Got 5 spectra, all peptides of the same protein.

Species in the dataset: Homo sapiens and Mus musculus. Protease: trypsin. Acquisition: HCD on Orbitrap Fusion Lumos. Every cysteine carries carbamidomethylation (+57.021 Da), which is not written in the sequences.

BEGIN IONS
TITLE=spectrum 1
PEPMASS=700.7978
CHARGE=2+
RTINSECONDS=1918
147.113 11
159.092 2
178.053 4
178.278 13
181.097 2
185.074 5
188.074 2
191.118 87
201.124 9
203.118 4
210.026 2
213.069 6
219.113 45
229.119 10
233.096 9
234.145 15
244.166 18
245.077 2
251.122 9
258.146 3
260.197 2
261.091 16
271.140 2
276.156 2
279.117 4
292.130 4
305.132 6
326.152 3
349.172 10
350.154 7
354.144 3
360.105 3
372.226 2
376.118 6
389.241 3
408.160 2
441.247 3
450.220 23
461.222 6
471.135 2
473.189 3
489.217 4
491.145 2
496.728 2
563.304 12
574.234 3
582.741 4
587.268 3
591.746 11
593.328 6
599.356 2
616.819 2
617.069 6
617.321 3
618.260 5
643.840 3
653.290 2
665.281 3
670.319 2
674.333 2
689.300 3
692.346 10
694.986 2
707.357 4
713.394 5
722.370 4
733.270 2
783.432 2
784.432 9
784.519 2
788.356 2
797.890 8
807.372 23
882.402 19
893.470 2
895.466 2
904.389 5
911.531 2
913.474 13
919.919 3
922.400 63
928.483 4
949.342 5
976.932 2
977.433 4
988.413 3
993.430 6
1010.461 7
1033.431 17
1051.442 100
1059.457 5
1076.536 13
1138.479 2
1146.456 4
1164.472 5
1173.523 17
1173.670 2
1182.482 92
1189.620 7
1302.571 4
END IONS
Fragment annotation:
147.11 → y1
191.12 → a2
219.11 → b2
233.10 → int. ME-CO
234.15 → y2
245.08 → int. ED
251.12 → int. FM-CO
261.09 → int. ME
279.12 → int. FM
349.17 → y3
350.15 → b3
360.11 → int. EDD
376.12 → int. MED
408.16 → int. FME
450.22 → y4
473.19 → int. DDEL
491.15 → int. MEDD
563.30 → y5
582.74 → y10-H2O^2
591.75 → y10^2
665.28 → y11^2
674.33 → y6-H2O
692.35 → y6
807.37 → y7
904.39 → y8-H2O
922.40 → y8
1033.43 → y9-H2O
1051.44 → y9
1164.47 → y10-H2O
1182.48 → y10
Putative peptide: AFMEDDELTDSK
Estimated probability: 99%

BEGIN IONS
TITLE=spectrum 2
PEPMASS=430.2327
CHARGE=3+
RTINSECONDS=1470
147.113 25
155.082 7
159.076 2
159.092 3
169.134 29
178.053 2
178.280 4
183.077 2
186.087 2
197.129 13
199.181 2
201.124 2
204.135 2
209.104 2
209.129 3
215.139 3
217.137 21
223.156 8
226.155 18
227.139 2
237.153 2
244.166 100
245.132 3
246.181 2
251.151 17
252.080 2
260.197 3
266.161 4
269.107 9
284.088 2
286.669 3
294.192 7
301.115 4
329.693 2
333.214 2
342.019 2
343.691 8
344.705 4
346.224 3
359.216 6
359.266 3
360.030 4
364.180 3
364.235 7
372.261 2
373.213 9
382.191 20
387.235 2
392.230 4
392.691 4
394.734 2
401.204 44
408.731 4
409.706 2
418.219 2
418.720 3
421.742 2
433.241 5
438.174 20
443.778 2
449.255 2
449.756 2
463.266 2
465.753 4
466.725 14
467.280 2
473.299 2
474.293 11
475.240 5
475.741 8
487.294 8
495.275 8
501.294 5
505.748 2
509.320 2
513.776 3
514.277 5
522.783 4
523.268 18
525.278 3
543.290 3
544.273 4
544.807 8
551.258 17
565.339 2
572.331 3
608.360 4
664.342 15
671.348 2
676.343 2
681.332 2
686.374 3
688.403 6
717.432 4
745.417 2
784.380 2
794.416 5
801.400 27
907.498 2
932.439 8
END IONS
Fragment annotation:
147.11 → y1
217.14 → a2
226.16 → y2-H2O
227.14 → y2-NH3
244.17 → y2
245.13 → b2
301.12 → int. AND
364.18 → b3-H2O
364.24 → int. HIL
373.21 → b6^2
382.19 → b3
408.73 → b7^2
438.17 → int. HAND
465.75 → b8^2
467.28 → a4
495.28 → b4
501.29 → int. HILH
513.78 → y9-H2O^2
522.78 → y9^2
523.27 → b9^2
544.27 → y5
608.36 → b5
681.33 → y6
745.42 → b6
794.42 → y7
907.50 → y8
Putative peptide: LMHILHANDPK
Estimated probability: 99%

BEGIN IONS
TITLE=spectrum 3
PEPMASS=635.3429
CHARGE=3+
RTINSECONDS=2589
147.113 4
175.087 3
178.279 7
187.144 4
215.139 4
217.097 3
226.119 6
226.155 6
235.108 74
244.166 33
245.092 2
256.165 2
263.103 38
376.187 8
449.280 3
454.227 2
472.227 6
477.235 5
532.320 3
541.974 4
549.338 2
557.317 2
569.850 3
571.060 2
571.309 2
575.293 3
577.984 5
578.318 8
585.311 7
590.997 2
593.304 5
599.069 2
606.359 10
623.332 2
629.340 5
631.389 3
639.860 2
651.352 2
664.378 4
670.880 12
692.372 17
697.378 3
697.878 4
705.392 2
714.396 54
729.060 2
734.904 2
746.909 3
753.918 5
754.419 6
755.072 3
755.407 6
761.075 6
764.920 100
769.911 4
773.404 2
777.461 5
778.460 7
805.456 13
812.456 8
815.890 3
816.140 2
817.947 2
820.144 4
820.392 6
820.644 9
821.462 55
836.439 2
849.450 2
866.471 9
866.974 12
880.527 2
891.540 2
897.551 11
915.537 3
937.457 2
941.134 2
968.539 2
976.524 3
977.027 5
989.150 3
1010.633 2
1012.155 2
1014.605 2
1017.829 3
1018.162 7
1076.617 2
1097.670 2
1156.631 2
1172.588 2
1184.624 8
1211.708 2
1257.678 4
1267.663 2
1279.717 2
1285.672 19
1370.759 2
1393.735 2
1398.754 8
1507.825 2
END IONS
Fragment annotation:
147.11 → y1
187.14 → int. LT-CO
215.14 → int. LT
226.16 → y2-H2O
235.11 → a2
244.17 → y2
245.09 → b2-H2O
263.10 → b2
376.19 → b3
449.28 → y8^2
477.24 → b4
549.34 → y10^2
606.36 → y11^2
629.34 → prec-H2O^3
670.88 → y12^2
705.39 → y13-H2O^2
714.40 → y13^2
764.92 → y14^2
812.46 → y15-H2O^2
821.46 → y15^2
880.53 → y8-NH3
897.55 → y8
1010.63 → y9
1097.67 → y10
1211.71 → y11
Putative peptide: DFLTSENSLPRISSLPK
Estimated probability: 99%

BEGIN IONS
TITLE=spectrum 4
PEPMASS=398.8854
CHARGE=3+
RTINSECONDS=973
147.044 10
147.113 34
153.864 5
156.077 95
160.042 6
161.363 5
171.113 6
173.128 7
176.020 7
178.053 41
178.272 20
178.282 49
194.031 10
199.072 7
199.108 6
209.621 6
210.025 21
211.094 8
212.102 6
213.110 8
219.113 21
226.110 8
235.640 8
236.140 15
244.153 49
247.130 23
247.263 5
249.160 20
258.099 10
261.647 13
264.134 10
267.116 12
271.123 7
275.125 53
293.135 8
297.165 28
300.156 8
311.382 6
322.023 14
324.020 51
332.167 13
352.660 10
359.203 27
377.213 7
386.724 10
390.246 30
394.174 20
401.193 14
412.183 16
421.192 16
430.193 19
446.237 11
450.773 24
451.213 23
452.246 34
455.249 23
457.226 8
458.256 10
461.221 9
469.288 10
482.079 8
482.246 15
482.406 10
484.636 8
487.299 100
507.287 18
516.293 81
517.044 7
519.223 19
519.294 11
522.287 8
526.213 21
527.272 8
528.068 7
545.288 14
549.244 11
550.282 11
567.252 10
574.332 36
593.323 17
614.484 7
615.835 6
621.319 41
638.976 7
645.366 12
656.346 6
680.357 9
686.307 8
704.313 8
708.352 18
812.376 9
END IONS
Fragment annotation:
147.11 → y1
226.11 → b3^2
235.64 → y4-NH3^2
244.15 → y4^2
267.12 → a2
390.25 → y3
450.77 → y8^2
451.21 → b3
458.26 → int. MRVA
469.29 → y4-H2O
487.30 → y4
507.29 → y9-H2O^2
516.29 → y9^2
522.29 → a4
550.28 → b4
574.33 → y5
593.32 → a5
621.32 → b5
645.37 → y6
680.36 → a6
708.35 → b6
Putative peptide: YMRVASPSRK
Estimated probability: 99%

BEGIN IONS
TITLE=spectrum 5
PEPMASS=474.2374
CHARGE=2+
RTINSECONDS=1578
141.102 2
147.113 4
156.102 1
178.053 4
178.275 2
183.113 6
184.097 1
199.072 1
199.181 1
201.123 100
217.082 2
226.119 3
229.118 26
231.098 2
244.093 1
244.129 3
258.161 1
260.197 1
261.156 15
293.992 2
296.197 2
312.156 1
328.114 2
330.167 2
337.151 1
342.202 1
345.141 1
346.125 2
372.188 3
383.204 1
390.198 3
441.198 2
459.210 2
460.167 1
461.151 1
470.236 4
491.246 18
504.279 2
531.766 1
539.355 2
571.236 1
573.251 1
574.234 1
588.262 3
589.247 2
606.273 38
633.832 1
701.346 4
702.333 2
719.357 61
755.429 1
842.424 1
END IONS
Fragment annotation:
147.11 → y1
199.07 → int. DT-H2O
201.12 → a2
217.08 → int. DT
229.12 → b2
231.10 → int. TE
244.09 → int. EN
244.13 → y2-NH3
261.16 → y2
312.16 → int. LDT-H2O
328.11 → int. DTE-H2O
330.17 → int. LDT
342.20 → b3
345.14 → int. TEN
346.13 → int. DTE
372.19 → y3-H2O
390.20 → y3
459.21 → int. LDTE
460.17 → int. DTEN
491.25 → y4
588.26 → y5-H2O
589.25 → y5-NH3
606.27 → y5
701.35 → y6-H2O
702.33 → y6-NH3
719.36 → y6
Putative peptide: DLLDTENK
Estimated probability: 99%

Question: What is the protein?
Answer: Breast cancer type 2 susceptibility protein (BRCA2, P51587, Homo sapiens).